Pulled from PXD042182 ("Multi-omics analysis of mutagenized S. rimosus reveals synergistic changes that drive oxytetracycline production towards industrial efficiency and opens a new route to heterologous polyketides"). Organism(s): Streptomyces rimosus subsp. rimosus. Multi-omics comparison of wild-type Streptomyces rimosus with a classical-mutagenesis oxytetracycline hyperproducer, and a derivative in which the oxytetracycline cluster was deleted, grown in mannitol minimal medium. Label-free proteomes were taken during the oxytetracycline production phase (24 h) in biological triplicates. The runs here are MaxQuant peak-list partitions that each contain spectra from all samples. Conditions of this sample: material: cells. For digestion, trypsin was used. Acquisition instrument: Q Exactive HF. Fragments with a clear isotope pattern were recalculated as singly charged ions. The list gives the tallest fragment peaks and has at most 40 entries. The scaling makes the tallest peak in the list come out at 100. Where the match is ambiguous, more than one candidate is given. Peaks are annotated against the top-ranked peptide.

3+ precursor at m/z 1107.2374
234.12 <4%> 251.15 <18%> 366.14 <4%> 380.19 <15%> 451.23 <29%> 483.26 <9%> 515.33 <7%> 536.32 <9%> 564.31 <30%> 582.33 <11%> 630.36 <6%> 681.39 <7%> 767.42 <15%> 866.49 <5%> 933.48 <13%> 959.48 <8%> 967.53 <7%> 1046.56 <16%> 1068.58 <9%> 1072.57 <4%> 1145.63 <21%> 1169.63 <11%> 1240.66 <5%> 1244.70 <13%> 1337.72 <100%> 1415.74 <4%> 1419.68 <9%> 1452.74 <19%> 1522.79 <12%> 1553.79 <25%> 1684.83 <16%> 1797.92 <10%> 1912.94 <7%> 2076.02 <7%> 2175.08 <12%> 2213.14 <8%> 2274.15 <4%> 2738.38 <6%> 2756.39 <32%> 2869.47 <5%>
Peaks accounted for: {"515.33": "y4", "630.36": "y5", "767.42": "y6", "866.49": "y7", "967.53": "y8", "1068.58": "y9", "1169.63": "y10", "1240.66": "y11", "1337.72": "y12", "1452.74": "y13", "1553.79": "y14", "1684.83": "y15", "1797.92": "y16", "1912.94": "y17", "2076.02": "y18", "2175.08": "y19", "2274.15": "y20", "2756.39": "y26", "2869.47": "y27", "251.15": "b2", "380.19": "b3", "451.23": "b4", "564.31": "b5", "933.48": "b10", "1046.56": "b11", "1145.63": "b12", "1244.70": "b13", "1522.79": "b15", "2738.38": "y26-H2O", "536.32": "a5", "483.26": "PSGGAL internal"}
Proposed peptide: IHEALPSGGALVVYDLMTDPATTTVHDVLQR (very strong)
Mods: none; Chemical formula: C146H235N39O47S; Calculated mass: 3318.6918 Da; Neutral mass: 3318.690 Da; Order not fixed by the main ion series: I1-H2, P6-A10, V28-R31